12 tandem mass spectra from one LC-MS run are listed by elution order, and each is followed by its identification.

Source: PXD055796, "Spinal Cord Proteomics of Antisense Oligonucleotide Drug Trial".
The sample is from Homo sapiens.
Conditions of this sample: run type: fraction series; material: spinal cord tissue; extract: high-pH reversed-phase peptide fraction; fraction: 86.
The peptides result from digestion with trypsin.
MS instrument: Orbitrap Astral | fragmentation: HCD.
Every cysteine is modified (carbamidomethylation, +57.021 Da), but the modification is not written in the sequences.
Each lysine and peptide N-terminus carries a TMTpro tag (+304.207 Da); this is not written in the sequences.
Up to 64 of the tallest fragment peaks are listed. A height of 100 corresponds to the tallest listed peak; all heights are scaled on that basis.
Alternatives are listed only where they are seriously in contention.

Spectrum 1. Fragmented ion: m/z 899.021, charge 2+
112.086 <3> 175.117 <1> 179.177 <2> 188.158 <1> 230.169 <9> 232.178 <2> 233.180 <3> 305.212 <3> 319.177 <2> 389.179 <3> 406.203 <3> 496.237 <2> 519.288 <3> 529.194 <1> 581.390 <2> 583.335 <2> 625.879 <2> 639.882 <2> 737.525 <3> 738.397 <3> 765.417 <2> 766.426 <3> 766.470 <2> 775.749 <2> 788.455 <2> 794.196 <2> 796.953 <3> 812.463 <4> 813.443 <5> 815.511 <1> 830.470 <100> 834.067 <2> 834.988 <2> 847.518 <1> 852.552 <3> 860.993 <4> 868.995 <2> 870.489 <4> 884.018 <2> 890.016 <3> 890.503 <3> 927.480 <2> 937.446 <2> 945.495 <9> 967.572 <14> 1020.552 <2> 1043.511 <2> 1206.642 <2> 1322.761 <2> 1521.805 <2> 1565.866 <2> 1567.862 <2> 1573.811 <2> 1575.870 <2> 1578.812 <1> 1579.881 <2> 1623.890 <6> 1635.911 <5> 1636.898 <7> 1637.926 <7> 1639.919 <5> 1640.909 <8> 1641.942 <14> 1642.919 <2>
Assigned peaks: 175.117: y1 +R; 319.177: y3 +SG; 406.203: y4 +S; 519.288: y5 +L; 830.470: y8 +PTL; 945.495: y9 +D; 737.525: b1 +K; 852.552: b2 +D; 967.572: b3 +D; 583.335: b5++ +PT; 639.882: b6++ +L; 389.179: y4-NH3; 812.463: y8-H2O; 813.443: y8-NH3; 927.480: y9-H2O; 1043.511: y10-NH3; 890.016: precursor-H2O++; 890.503: precursor-NH3++; 112.086: immonium R-NH3; 305.212: cleaved tag
Proposed sequence: KDDPTLLSSGR [99%]
Elemental formula: C65[13C]14H135N17[15N]4O25; Protein match: Protein-L-isoaspartate(D-aspartate) O-methyltransferase (PCMT1, P22061); Observed mass: 1796.027 Da

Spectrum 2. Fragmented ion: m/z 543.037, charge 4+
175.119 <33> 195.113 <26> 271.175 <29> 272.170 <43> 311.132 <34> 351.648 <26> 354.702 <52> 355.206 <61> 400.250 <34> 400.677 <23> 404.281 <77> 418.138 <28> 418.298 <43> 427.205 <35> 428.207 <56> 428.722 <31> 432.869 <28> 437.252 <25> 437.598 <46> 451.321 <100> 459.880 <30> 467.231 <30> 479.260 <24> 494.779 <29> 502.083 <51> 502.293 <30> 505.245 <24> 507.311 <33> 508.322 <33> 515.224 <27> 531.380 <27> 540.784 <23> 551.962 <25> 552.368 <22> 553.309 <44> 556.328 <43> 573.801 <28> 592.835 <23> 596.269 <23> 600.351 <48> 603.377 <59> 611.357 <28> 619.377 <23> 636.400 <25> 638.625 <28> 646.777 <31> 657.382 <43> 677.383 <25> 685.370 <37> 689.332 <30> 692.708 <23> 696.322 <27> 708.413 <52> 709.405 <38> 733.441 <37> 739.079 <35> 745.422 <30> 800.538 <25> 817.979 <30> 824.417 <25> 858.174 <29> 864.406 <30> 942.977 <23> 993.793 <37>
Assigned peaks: 451.321: y1 +K; 611.357: y2 +C; 708.413: y3 +P; 354.702: y3++; 404.281: b1 +V; 603.377: b3 +AQ
Proposed sequence: VAQLEAQCQEPCK [90%]
Elemental formula: C79[13C]14H155N21[15N]4O29S2; Protein match: Fibrinogen gamma chain (FGG, P02679); Observed mass: 2168.119 Da

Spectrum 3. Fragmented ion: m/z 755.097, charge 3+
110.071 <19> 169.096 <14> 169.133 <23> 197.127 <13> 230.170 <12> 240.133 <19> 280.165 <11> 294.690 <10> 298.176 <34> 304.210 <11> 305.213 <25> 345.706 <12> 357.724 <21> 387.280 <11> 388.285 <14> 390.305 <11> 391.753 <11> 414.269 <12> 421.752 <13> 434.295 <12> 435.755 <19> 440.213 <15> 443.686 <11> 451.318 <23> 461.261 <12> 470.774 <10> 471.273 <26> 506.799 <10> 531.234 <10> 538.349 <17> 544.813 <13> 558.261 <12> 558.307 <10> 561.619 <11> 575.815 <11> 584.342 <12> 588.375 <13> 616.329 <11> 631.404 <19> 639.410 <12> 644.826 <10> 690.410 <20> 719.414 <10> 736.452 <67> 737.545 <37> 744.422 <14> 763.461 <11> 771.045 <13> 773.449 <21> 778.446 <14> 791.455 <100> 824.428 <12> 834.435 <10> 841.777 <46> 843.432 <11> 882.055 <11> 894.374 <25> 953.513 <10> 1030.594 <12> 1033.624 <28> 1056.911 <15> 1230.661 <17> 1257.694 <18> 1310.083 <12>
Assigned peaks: 451.318: y1 +K; 538.349: y2 +S; 639.410: y3 +T; 736.452: y4 +P; 1033.624: y7 +PVT; 690.410: b5; 791.455: b6 +T; 1030.594: b9 +PAA; 1230.661: b11 +AE; 434.295: y1-NH3; 719.414: y4-NH3; 778.446: y13-H2O++; 773.449: b6-H2O; 763.461: a6; 240.133: internal-PAA; 280.165: internal-PVT-H2O; 298.176: internal-PVT; 440.213: internal-PAAAE; 305.213: cleaved tag
Proposed sequence: GSALGTPAAAEPVTPTSK [90%]
Elemental formula: C87[13C]14H169N21[15N]4O32; Protein match: Tyrosine-protein kinase ABL1 (ABL1, P00519); Observed mass: 2262.269 Da

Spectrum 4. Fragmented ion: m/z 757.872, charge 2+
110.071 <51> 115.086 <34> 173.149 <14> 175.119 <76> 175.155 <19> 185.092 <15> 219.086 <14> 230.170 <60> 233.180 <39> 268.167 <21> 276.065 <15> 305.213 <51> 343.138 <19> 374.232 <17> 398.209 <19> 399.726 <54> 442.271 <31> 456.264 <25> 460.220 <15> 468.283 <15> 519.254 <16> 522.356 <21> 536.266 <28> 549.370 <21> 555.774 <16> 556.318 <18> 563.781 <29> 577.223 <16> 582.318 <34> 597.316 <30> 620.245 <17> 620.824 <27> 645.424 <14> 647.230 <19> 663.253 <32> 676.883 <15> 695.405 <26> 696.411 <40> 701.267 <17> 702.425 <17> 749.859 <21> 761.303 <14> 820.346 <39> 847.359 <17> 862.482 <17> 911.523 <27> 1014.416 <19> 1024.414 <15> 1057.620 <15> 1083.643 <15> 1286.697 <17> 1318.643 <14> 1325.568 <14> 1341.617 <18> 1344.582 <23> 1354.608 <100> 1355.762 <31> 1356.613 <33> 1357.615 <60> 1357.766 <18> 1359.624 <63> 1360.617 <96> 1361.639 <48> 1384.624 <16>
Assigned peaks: 175.119: y1 +R; 820.346: y6; 468.283: b1 +Y; 582.318: b2 +N; 695.405: b3 +L; 305.213: cleaved tag
Proposed sequence: YNLPSWCDR [90%]
Elemental formula: C61[13C]7H100N16[15N]2O19S; Protein match: Phosphatidylinositol 3,4,5-trisphosphate 5-phosphatase 1 (INPP5D, Q92835); Observed mass: 1513.729 Da

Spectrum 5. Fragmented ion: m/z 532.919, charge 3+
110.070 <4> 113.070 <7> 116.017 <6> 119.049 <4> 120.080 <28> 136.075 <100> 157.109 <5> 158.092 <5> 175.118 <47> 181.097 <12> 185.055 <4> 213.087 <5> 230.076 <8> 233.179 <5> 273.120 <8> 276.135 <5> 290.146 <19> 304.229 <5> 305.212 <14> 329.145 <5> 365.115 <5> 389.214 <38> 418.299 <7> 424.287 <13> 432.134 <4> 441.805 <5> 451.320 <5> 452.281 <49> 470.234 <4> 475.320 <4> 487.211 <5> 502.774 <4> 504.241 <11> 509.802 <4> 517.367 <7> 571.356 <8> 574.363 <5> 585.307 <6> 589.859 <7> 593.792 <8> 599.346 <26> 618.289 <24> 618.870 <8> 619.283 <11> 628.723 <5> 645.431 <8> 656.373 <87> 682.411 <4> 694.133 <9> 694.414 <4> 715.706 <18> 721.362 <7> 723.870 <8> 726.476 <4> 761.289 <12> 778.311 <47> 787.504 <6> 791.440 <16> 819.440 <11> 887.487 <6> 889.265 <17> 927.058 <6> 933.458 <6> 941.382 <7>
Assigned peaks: 175.118: y1 +R; 290.146: y2 +D; 389.214: y3 +V; 504.241: y4 +D; 618.289: y5 +N; 778.311: y6 +C; 941.382: y7 +Y; 452.281: b1 +F; 599.346: b2 +F; 656.373: b3 +G; 819.440: b4 +Y; 157.109: y1-H2O; 158.092: y1-NH3; 273.120: y2-NH3; 487.211: y4-NH3; 761.289: y6-NH3; 424.287: a1; 571.356: a2; 791.440: a4; 230.076: internal-ND; 329.145: internal-NDV; 120.080: immonium F; 136.075: immonium Y; 305.212: cleaved tag
Proposed sequence: FFGYCNDVDR [99%]
Elemental formula: C65[13C]7H102N16[15N]2O21S; Protein match: COX assembly mitochondrial protein 2 homolog (CMC2, Q9NRP2); Observed mass: 1595.735 Da

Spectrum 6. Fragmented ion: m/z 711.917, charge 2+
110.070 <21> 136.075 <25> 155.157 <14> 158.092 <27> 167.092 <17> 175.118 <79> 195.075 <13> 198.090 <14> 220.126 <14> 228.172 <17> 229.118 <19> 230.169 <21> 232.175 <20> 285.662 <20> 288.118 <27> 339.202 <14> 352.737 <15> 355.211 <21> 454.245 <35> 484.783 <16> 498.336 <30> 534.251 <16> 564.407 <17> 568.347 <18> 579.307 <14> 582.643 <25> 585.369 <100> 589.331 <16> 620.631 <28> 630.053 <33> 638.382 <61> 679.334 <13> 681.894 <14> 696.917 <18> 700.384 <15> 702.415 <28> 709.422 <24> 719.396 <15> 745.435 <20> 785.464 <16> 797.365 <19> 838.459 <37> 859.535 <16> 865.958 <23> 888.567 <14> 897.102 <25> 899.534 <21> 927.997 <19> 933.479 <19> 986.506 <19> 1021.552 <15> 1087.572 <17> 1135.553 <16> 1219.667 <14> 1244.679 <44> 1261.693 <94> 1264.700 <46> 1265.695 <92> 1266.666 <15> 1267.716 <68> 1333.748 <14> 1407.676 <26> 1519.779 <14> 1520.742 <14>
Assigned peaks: 175.118: y1 +R; 498.336: y4 +PIL; 585.369: y5 +S; 638.382: b3 +GYI; 709.422: b4 +A; 838.459: b5 +E; 158.092: y1-NH3; 568.347: y5-NH3; 288.118: internal-AES; 136.075: immonium Y
Proposed sequence: GYIAESPILR [99%]
Elemental formula: C59[13C]7H108N14[15N]2O18; Protein match: Nicotinamide/nicotinic acid mononucleotide adenylyltransferase 3 (NMNAT3, Q96T66); Observed mass: 1421.819 Da

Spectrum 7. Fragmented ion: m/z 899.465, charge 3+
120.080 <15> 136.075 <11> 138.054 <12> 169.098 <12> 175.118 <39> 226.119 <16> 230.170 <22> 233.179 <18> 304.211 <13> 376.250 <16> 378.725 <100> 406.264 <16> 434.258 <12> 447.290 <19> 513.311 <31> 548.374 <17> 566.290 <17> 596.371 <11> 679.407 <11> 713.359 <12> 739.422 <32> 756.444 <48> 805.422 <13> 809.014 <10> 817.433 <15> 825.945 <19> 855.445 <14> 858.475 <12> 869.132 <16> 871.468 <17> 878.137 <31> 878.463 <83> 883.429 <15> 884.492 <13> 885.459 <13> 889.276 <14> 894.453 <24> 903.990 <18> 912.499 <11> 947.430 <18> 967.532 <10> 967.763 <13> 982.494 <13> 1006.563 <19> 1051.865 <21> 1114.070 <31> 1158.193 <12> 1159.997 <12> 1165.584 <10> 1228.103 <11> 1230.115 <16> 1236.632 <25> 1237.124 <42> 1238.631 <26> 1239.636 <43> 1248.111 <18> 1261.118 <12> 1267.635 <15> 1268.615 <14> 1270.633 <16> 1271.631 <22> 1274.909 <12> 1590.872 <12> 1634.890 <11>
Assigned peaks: 175.118: y1 +R; 513.311: y4 +PQL; 756.444: y6 +SR; 378.725: y6++; 871.468: y7 +D; 825.945: y14++; 406.264: b1 +T; 566.290: b2 +C; 713.359: b3 +F; 947.430: b5 +SM[+15.9949]; 739.422: y6-NH3; 967.532: y8-NH3; 817.433: y14-NH3++; 883.429: b5-CH4SO; 982.494: b6-CH4SO; 120.080: immonium F
Proposed sequence: TCFSM[+15.9949]VPALQQELDSRPQLR [90%]
Elemental formula: C109[13C]7H191N31[15N]2O36S2; Protein match: Isochorismatase domain-containing protein 2 (ISOC2, Q96AB3); Observed mass: 2695.373 Da

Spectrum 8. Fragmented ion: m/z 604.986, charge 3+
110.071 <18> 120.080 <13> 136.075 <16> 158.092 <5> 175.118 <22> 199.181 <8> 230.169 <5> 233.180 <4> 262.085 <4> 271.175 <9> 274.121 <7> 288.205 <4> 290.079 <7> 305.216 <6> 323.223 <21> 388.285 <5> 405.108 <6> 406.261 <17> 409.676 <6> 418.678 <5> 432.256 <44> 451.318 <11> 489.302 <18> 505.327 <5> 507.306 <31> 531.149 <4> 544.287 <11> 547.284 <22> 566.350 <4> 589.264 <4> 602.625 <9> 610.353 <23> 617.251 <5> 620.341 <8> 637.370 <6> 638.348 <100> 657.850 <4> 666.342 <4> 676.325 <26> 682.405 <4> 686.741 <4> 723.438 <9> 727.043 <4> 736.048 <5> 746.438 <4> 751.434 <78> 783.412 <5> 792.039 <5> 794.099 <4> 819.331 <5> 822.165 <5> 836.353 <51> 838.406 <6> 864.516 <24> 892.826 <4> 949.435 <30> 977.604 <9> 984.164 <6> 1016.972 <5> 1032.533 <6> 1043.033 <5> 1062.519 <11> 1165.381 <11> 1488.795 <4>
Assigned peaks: 175.118: y1 +R; 288.205: y2 +L; 432.256: y4 +GS; 547.284: y5 +D; 676.325: y6 +E; 836.353: y7 +C; 418.678: y7++; 949.435: y8 +L; 1062.519: y9 +L; 406.261: b1 +T; 507.306: b2 +T; 638.348: b3 +M; 751.434: b4 +I; 864.516: b5 +L; 977.604: b6 +L; 158.092: y1-NH3; 271.175: y2-NH3; 819.331: y7-NH3; 409.676: y7-H2O++; 489.302: b2-H2O; 620.341: b3-H2O; 610.353: a3; 723.438: a4; 262.085: internal-CE-CO; 274.121: internal-LC; 290.079: internal-CE; 405.108: internal-CED; 305.216: cleaved tag
Proposed sequence: TTMILLCEDGSLR [99%]
Elemental formula: C70[13C]7H134N18[15N]2O25S2; Protein match: E3 ubiquitin-protein ligase UBR4 (UBR4, Q5T4S7); Observed mass: 1811.936 Da

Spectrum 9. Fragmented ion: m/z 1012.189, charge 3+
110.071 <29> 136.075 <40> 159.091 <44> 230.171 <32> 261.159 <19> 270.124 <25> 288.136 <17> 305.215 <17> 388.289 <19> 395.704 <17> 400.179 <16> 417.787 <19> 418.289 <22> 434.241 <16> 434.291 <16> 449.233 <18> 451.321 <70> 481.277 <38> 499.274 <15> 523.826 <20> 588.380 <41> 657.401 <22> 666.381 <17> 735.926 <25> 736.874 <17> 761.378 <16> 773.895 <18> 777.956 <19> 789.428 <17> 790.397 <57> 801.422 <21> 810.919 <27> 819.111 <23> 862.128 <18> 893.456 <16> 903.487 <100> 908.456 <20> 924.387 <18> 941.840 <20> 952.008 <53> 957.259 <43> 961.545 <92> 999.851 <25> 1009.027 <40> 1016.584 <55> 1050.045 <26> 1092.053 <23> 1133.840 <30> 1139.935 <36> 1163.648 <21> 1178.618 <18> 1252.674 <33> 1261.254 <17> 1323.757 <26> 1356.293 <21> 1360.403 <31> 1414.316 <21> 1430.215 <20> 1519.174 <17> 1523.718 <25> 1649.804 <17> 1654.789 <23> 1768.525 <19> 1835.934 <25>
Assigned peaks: 451.321: y1 +K; 588.380: y2 +H; 961.545: y5 +PFE; 481.277: y5++; 1252.674: y8 +YGA; 736.874: y10++ +GY; 790.397: b4; 903.487: b5 +I; 1016.584: b6 +I; 1163.648: b7 +F; 434.291: y1-NH3; 1178.618: y18-H2O++; 110.071: immonium H; 136.075: immonium Y; 305.215: cleaved tag
Proposed sequence: NQNEIIFGLNDGYYGAPFEHK [90%]
Elemental formula: C127[13C]14H206N30[15N]4O40; Protein match: UV radiation resistance-associated gene protein (UVRAG, Q9P2Y5); Observed mass: 3033.545 Da

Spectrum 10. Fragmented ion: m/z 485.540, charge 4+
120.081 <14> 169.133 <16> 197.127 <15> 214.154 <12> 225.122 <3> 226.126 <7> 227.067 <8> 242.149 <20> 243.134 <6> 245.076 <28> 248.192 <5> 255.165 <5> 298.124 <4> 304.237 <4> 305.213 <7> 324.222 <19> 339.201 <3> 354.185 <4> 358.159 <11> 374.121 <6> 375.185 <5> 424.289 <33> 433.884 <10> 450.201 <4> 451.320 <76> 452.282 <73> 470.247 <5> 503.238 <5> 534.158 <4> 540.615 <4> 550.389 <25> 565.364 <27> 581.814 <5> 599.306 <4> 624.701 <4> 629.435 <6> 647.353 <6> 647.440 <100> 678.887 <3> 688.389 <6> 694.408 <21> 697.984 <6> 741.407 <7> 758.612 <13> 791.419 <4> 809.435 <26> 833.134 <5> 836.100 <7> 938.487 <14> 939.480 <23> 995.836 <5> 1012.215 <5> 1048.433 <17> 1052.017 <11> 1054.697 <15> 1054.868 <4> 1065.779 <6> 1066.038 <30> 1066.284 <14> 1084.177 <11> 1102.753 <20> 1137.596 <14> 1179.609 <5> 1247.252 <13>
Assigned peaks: 451.320: y1 +K; 550.389: y2 +V; 647.440: y3 +P; 324.222: y3++; 452.282: b1 +F; 565.364: b2 +I; 694.408: b3 +E; 809.435: b4 +D; 938.487: b5 +E; 1179.609: b7 +LQ; 678.887: y9-H2O++; 791.419: b4-H2O; 424.289: a1; 169.133: internal-PV-CO; 197.127: internal-PV; 214.154: internal-LQ-CO; 225.122: internal-IE-H2O; 227.067: internal-ED-H2O; 242.149: internal-LQ; 243.134: internal-IE; 245.076: internal-ED; 339.201: internal-QIP; 358.159: internal-IED; 374.121: internal-EDE; 120.081: immonium F; 305.213: cleaved tag
Proposed sequence: FIEDELQIPVK [99%]
Elemental formula: C78[13C]14H149N15[15N]4O25; Protein match: Adenylosuccinate synthetase isozyme 2 (ADSS2, P30520); Observed mass: 1938.131 Da

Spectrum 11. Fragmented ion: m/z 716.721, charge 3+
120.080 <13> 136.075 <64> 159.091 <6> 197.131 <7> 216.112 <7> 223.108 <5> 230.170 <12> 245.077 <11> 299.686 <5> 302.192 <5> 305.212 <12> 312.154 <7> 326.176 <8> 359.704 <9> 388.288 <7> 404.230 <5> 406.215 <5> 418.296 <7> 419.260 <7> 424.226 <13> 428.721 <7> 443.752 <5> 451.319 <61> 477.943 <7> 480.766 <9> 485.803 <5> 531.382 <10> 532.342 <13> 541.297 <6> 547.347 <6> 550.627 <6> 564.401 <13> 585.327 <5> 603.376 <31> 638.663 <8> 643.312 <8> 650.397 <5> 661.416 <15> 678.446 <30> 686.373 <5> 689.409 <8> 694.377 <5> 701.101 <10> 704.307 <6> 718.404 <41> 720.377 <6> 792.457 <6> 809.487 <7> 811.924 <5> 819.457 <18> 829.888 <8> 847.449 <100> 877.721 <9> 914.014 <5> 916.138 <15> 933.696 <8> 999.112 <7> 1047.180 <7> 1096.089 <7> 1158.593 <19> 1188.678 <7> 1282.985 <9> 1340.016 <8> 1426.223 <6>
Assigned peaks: 451.319: y1 +K; 564.401: y2 +L; 678.446: y3 +N; 809.487: y4 +M; 419.260: b1 +N; 532.342: b2 +L; 603.376: b3 +A; 718.404: b4 +D; 847.449: b5 +E; 661.416: y3-NH3; 792.457: y4-NH3; 1158.593: b8-H2O; 819.457: a5; 245.077: internal-DE; 136.075: immonium Y; 305.212: cleaved tag
Proposed sequence: NLADEIESYMNLK [99%]
Elemental formula: C82[13C]14H156N18[15N]4O30S; Protein match: DENN domain-containing protein 4C (DENND4C, Q5VZ89); Observed mass: 2147.141 Da

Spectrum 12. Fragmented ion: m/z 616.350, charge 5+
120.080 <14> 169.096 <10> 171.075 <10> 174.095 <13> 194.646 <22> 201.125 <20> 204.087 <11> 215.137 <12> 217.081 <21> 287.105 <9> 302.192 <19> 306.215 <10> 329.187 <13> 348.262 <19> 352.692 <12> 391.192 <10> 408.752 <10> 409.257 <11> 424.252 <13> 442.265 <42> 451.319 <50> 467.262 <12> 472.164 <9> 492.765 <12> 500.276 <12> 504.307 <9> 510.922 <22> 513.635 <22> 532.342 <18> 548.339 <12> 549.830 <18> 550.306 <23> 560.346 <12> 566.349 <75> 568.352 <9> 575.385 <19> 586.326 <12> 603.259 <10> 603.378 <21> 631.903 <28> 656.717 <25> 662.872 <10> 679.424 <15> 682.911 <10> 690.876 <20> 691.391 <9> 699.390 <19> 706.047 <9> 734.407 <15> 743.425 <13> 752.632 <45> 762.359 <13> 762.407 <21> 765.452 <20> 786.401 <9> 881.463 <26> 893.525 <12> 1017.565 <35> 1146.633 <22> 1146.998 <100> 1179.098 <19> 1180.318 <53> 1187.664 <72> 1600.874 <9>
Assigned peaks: 451.319: y1 +K; 566.349: y2 +D; 679.424: y3 +L; 893.525: y5 +DV; 690.876: y10++; 532.342: b3 +GVA; 603.378: b4 +A; 1187.664: b10; 548.339: y2-H2O; 575.385: a4; 467.262: internal-PAVQA
Proposed sequence: GVAALTSDPAVQAIVLDTASDVLDK [90%]
Elemental formula: C123[13C]14H231N29[15N]4O45; Protein match: Talin-1 (TLN1, Q9Y490); Observed mass: 3076.714 Da